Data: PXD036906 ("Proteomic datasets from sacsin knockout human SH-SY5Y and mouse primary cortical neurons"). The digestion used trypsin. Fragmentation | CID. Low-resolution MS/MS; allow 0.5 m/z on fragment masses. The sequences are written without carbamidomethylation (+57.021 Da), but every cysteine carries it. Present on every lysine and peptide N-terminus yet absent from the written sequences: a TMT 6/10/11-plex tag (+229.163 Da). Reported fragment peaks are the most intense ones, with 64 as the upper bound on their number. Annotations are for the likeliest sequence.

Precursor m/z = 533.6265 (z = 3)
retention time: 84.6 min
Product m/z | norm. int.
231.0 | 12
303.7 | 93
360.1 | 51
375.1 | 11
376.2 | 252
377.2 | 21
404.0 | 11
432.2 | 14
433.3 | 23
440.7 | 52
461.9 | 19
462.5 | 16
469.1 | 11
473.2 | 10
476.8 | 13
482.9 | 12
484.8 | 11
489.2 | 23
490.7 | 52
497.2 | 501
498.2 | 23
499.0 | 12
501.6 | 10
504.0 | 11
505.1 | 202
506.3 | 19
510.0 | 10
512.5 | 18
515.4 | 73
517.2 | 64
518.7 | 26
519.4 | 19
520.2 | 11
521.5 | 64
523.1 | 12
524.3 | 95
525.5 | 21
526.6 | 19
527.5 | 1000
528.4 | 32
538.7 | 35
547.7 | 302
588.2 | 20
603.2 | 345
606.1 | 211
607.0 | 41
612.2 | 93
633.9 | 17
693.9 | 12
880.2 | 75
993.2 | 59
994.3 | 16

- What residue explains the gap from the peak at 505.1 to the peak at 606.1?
  A residue mass of 101.0, that of threonine (T), matches the observed gap of 101.0.

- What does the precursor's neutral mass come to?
  1597.858 Da, i.e. (m/z − 1.00728) × 3.

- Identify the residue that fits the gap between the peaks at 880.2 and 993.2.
  A gap of 113.0 fits leucine or isoleucine (L/I), residue mass 113.1.

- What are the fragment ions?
  376.2 [y1 +K], 505.1 [y2 +E], 606.1 [y3 +T], 303.7 [y3 2+], 360.1 [y4 2+ +L], 880.2 [b5], 440.7 [b5 2+], 993.2 [b6 +L], 497.2 [b6 2+], 547.7 [b7 2+ +T], 612.2 [b8 2+ +E], 538.7 [b7-H2O 2+], 603.2 [b8-H2O 2+], 527.5 [p-H2O 3+], 377.2 [y1 13C], 506.3 [y2 13C], 607.0 [y3 13C], 994.3 [b6 13C]

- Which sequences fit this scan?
  MADFWLTEK
Posterior probability: 0.99

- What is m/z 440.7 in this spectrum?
  mz=440.7; ion=b5 2+; description=the first 5 residues (MADFW), charge 2+

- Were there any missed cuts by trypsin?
  No site was missed.

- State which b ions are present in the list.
  b5, b6, b7 and b8.

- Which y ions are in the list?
  y1, y2, y3 and y4.